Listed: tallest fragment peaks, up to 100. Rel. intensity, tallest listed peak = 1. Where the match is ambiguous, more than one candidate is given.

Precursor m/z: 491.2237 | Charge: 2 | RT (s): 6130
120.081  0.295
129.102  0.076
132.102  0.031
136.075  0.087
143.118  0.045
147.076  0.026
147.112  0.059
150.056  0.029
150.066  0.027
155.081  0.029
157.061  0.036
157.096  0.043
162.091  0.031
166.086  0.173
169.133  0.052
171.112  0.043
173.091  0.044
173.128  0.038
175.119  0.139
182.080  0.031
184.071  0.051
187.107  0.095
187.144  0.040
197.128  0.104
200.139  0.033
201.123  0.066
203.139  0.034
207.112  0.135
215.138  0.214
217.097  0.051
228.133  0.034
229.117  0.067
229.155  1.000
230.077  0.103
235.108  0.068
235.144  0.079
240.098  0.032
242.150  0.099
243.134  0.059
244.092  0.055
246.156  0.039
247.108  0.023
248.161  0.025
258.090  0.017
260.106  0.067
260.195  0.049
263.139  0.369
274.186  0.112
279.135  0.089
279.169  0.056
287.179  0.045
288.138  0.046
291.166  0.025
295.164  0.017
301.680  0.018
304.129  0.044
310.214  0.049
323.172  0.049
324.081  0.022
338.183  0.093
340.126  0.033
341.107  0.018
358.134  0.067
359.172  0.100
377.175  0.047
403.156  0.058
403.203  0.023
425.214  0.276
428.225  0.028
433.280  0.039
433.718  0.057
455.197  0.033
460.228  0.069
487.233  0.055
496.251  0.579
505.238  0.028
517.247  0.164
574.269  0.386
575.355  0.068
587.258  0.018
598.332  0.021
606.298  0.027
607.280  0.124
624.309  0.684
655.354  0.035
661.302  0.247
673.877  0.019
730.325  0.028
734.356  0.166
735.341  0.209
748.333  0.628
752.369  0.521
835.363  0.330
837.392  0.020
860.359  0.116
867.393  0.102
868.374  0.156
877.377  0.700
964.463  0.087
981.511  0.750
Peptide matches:
1. NDQQASYR [99%]
PTMs: none; Elemental formula: C39H60N14O16; Theoretical neutral mass: 980.4312 Da; Precursor error: +1.7 ppm; Cleavages seen: 7 of 7; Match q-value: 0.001; Source protein: Collagen triple helix repeat (20 copies) (APY09_04280, A0A0V8RZW3); Observed mass: 980.433 Da
Fragment annotation: imm. Y at 136.075; y1 at 175.119; b2 at 230.077; y2 at 338.183; b3-H2O at 340.126; b3-NH3 at 341.107; b3 at 358.134; y3 at 425.214; y4 at 496.251; y5-H2O at 606.298; y5-NH3 at 607.280; y5 at 624.309; y6-H2O at 734.356; y6-NH3 at 735.341; y6 at 752.369; y7 at 867.393

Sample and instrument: Organism(s): Schaalia odontolytica. Proteolytic enzyme: trypsin. Data acquired on Orbitrap Fusion.